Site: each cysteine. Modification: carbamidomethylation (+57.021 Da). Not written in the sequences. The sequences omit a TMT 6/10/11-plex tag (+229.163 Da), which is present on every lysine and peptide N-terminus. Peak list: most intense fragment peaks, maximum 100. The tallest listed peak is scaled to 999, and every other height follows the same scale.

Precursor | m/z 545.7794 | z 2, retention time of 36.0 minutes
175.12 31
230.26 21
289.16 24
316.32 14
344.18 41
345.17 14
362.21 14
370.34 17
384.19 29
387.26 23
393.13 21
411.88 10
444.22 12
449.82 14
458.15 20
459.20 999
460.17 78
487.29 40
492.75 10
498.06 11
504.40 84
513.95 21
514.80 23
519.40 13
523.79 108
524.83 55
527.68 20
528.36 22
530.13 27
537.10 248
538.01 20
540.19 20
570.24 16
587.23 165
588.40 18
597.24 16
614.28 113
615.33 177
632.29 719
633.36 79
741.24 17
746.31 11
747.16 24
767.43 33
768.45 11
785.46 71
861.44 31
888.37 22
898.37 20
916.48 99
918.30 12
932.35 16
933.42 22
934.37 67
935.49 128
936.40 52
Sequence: NDQPTMR
Conf.: near certain, 99%
Modifications: only the fixed ones
Chemical formula: C41[13C]4H76N13[15N]O15S
Calculated monoisotopic mass: 1089.5440 Da
Precursor error: +0.2 ppm
Intensity explained: 69%
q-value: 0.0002
Organism: Paratrimastix pyriformis
Observed mass: 1089.544 Da
Stretches of unproven order: P4-T5
Assignments: b2 = 459.20; y5 = 632.29; y5-NH3 = 615.33; b3 = 587.23; y5-H2O = 614.28; b6 = 916.48; y4 = 504.40; y5 isotope = 633.36; b2 isotope = 460.17; b5 = 785.46; b1 = 344.18; y4-NH3 = 487.29; b5-H2O = 767.43; y1 = 175.12; y2-NH3 = 289.16; a6 = 888.37; b3 isotope = 588.40; b5-H2O isotope = 768.45

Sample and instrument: Species: Paratrimastix pyriformis. Experimental condition: material: cells; tmt channels: differential centrifugation subcellular fractions (LOPIT). Digested with trypsin. Run on Orbitrap Fusion, fragmented with CID. Fragments were measured at unit resolution, so match them within 0.5 m/z.